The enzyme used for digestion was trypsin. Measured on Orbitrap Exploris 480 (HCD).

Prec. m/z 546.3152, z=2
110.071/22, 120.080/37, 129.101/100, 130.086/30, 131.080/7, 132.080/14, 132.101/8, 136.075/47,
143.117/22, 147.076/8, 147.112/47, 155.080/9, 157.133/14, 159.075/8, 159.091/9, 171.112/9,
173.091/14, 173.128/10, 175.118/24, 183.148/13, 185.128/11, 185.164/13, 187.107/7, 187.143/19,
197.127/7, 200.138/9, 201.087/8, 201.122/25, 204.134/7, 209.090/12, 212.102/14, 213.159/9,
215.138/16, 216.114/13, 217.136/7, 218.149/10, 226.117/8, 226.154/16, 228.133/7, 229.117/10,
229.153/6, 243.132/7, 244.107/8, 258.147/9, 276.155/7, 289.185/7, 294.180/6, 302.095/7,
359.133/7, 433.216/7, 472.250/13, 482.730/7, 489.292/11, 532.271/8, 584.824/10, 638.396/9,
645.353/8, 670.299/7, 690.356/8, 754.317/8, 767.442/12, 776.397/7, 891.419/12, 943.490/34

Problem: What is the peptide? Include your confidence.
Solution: GGPLEHVIAAK (0.99)

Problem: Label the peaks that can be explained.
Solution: [(147.11, "y1"), (218.15, "y2"), (289.19, "y3"), (638.40, "y6"), (767.44, "y7"), (489.29, "y9++"), (212.10, "b3"), (690.36, "b7"), (129.10, "y1-H2O"), (130.09, "y1-NH3"), (200.14, "y2-H2O"), (201.12, "y2-NH3"), (110.07, "imm. H")]

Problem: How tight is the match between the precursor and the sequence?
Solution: Calculated m/z: 546.3140; error: +2.2 ppm.

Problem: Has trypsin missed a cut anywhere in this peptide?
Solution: None were missed.

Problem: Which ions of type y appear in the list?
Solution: y1, y2, y3, y6, y7 and y9.